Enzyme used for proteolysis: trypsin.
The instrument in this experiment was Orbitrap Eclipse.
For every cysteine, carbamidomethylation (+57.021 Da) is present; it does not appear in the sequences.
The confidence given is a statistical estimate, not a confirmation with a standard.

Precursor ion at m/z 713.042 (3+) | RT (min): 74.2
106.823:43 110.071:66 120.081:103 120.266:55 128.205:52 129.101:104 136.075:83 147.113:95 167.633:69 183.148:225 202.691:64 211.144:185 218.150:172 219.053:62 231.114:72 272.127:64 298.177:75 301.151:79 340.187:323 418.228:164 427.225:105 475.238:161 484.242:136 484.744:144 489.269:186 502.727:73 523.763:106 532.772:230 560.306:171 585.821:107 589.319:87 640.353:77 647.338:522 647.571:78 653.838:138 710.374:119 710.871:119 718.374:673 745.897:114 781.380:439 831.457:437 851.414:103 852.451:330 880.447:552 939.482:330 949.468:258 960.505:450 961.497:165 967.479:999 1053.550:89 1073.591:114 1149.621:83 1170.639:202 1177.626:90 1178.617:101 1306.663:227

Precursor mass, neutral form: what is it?
The expression (m/z − 1.00728) × 3 evaluates to 2136.104 Da.

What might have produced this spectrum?
RPPVCGGGVSPLELASAAAEAK
Estimated confidence: 99%

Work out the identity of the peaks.
y1+ +K 147.113
y2+ +A 218.150
y4+ +AE 418.228
y5+ +A 489.269
y6+ +A 560.306
y7+ +S 647.338
y8+ +A 718.374
y9+ +L 831.457
y10+ +E 960.505
y11+ +L 1073.591
y12+ +P 1170.639
y12++ 585.821
b8+ 781.380
b9+ +V 880.447
b10+ +S 967.479
b10++ 484.242
b11++ +P 532.772
b12+ +L 1177.626
b12++ 589.319
b13+ +E 1306.663
b13++ 653.838
b14++ +L 710.374
b15++ +A 745.897
y1-H2O+ 129.101
b10-H2O+ 949.468
b10-H2O++ 475.238
b11-H2O++ 523.763
a9+ 852.451
a10+ 939.482
a12+ 1149.621
int PL-CO 183.148
int PL 211.144
int AAE 272.127
int SPL 298.177
int GGVS 301.151
int PLE 340.187
b10++ iso1 484.744
b14++ iso1 710.871

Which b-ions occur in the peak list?
b8, b9, b10, b11, b12, b13, b14 and b15.

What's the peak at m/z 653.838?
What appears at m/z 653.838 is b13++, namely the first 13 residues (RPPVCGGGVSPLE), charge 2+.